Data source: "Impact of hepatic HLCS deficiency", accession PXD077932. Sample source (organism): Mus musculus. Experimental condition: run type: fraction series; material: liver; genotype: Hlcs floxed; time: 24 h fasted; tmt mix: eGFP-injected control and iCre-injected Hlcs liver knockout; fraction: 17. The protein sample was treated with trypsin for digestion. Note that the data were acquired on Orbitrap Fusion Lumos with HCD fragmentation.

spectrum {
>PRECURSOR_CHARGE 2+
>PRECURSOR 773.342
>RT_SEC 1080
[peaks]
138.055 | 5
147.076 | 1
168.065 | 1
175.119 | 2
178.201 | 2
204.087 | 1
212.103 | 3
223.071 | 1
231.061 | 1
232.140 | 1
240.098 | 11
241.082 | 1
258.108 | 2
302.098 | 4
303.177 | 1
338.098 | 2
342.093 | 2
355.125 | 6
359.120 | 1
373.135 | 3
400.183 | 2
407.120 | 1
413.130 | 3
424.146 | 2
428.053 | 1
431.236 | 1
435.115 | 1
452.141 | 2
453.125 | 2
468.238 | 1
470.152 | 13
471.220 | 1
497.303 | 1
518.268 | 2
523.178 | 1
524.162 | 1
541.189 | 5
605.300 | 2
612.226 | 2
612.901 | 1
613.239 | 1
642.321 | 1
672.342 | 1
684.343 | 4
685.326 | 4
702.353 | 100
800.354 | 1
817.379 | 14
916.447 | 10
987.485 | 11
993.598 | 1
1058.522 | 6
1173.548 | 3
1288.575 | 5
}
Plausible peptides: {"EQDDAAVDPSSQAGR": 0.99}
Molecular formula: C60H96N20O28
Monoisotopic mass: 1544.6703 Da
Residues whose order the peaks leave open: E1-Q2
Assigned peaks: y1 (175.119), DD internal (231.061), y2 (232.140), b2-H2O (240.098), b2-NH3 (241.082), b2 (258.108), DDA internal (302.098), y3 (303.177), b3-H2O (355.125), QDD internal (359.120), b3 (373.135), PSSQ internal (400.183), y4 (431.236), b4-H2O (470.152), PSSQA internal (471.220), y5 (518.268), b5-H2O (541.189), y6 (605.300), b6-H2O (612.226), y7-H2O (684.343), y7-NH3 (685.326), y7 (702.353), y8-NH3 (800.354), y8 (817.379), y9 (916.447), y10 (987.485), y11 (1058.522), y12 (1173.548), y13 (1288.575)